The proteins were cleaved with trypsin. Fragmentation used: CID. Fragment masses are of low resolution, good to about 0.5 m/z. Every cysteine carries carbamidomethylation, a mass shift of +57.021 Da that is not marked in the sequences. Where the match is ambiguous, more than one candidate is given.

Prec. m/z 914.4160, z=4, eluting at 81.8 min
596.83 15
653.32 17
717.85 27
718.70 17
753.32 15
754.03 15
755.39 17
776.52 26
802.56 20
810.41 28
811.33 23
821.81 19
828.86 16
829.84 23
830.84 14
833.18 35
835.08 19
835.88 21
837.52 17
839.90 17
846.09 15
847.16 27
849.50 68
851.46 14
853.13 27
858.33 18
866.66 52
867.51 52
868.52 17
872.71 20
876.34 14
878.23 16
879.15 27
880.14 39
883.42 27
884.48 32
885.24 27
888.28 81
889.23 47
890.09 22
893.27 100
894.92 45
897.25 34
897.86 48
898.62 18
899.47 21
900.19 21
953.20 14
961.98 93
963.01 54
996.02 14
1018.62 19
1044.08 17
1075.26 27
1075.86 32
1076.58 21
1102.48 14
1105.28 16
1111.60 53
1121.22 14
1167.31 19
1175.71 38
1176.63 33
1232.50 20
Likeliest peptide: unassigned
Observed mass: 3653.635 Da